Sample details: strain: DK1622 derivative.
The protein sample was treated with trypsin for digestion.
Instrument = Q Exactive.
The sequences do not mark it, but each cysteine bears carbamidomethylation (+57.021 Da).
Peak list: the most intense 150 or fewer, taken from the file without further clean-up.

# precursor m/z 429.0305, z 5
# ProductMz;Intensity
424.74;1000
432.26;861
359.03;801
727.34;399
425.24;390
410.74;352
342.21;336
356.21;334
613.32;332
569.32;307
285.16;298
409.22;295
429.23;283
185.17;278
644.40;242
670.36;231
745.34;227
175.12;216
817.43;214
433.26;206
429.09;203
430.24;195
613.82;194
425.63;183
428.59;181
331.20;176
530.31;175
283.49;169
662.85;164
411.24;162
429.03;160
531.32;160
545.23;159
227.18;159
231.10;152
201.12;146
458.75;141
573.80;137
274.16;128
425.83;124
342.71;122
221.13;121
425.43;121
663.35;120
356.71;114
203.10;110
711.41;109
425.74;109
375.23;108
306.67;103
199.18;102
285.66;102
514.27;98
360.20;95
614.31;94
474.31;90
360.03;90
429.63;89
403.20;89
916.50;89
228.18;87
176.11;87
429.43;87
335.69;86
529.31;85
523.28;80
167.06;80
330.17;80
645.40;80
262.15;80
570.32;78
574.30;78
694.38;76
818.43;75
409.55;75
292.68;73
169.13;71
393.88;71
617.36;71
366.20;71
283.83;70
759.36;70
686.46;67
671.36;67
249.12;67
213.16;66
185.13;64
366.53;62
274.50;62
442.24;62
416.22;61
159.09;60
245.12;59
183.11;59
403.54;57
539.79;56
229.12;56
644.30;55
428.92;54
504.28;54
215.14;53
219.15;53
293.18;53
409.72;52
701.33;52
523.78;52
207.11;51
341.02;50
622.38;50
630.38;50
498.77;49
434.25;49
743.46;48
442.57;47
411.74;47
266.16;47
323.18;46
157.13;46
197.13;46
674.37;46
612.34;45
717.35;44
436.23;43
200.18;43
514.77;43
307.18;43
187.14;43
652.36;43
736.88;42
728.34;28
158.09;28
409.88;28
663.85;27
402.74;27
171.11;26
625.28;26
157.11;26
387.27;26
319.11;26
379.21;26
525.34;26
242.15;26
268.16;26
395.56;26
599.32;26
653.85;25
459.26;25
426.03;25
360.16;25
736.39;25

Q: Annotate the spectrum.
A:
ion	m/z
b2^2	157.11
y1-17	158.09
internal-GL	171.11
y1	175.12
internal-LS-18	183.11
internal-LS	201.12
internal-TE-28	203.10
internal-FT-28	221.13
internal-EV	229.12
internal-TE	231.10
y2-17	245.12
internal-FT	249.12
y2	262.15
b7^3	283.49
b7^3+i	283.83
y5^2	285.16
y5^2+i	285.66
b5^2	306.67
b5^2+i	307.18
internal-TEV	330.17
y6^2	335.69
b6^2	356.21
b6^2+i	356.71
b9^3	366.20
b9^3+i	366.53
y3	375.23
y7^2	409.22
y7^2+i	409.72
b7-17^2	416.22
b7^2	424.74
b7^2+i	425.24
precursor-18^5	425.43
precursor-17^5	425.63
b7^2+2i	425.74
precursor-17^5+i	425.83
precursor-17^5+2i	426.03
precursor^5	429.03
precursor^5+i	429.23
precursor^5+2i	429.43
precursor^5+3i	429.63
y4	432.26
y4+i	433.26
b11^3	442.24
b11^3+i	442.57
y8^2	458.75
y8^2+i	459.26
y9-18^2	514.27
y9-18^2+i	514.77
y9^2	523.28
y9^2+i	523.78
b9-18^2	539.79
y5	569.32
y5+i	570.32
y10^2	573.80
y10^2+i	574.30
b5	612.34
b10^2	613.32
b10^2+i	613.82
y6-18	652.36
b11-18^2	653.85
b11^2	662.85
b11^2+i	663.35
b11^2+2i	663.85
y6	670.36
y6+i	671.36
b6-17	694.38
b6	711.41
b12^2	736.39
b12^2+i	736.88
y7	817.43
y7+i	818.43
y8	916.50

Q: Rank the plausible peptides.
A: RRPAMVHFTEVFTHGLSR (prob. 99%)

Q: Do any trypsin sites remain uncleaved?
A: Yes, 1: after R1.

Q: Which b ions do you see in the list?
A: b2, b5, b6, b7, b9, b10, b11 and b12.